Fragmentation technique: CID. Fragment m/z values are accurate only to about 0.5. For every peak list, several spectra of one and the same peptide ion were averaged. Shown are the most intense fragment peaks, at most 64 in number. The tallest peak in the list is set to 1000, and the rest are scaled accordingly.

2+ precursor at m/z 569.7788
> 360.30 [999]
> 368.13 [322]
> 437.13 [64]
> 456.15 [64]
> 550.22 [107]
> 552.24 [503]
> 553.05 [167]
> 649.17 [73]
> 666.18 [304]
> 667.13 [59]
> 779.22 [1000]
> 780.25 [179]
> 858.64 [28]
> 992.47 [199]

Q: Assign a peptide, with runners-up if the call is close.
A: [Acetyl]-AS[Phospho]NASLLNVK 0.90; [Acetyl]-ASNAS[Phospho]LLNVK 0.05
The doubt is over which residue is modified.

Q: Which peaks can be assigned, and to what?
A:
* 360.30 = y3
* 368.13 = b4-H3PO4
* 456.15 = y4-NH3
* 649.17 = b6-NH3
* 666.18 = b6
* 667.13 = b6 13C
* 779.22 = b7
* 780.25 = b7 13C
* 858.64 = y8
* 992.47 = b9